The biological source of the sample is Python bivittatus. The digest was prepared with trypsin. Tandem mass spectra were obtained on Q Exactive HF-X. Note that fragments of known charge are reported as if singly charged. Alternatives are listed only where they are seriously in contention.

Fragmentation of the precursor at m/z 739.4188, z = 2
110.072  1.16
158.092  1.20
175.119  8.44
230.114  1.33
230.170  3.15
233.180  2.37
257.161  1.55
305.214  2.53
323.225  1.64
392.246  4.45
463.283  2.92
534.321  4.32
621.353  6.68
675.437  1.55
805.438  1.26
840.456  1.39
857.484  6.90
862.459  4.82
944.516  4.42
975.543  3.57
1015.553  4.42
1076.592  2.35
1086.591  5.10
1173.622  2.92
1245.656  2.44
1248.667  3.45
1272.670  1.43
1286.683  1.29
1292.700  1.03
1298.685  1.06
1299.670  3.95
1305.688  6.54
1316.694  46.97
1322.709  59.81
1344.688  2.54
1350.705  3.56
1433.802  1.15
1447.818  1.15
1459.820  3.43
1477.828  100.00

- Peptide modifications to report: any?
  Yes. To report: a TMTpro tag on the N-terminus.

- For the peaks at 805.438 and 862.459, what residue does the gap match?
  The match is glycine (G): gap 57.021, residue mass 57.021.

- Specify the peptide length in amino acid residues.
  It has 12 residues.

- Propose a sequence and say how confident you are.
  [+304.2071]-SAASPSGITQVR, probability 0.99

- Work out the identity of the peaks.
  1477.83 = p; 175.12 = y1; 857.48 = y8; 621.35 = b4; 1086.59 = y11; 862.46 = b7; 392.25 = b1; 944.52 = y9; 1015.55 = y10; 534.32 = b3; 975.54 = b8; 463.28 = b2; 305.21 = cleaved tag; 1076.59 = b9; 257.16 = y2-NH3; 840.46 = y8-NH3; 230.11 = AAS internal; 1286.68 = b11-NH3; 805.44 = b6; 158.09 = y1-NH3

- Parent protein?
  Keratin, type II cytoskeletal cochleal-like isoform X2 (LOC103050098, A0A9F5J796), residues 10 to 21.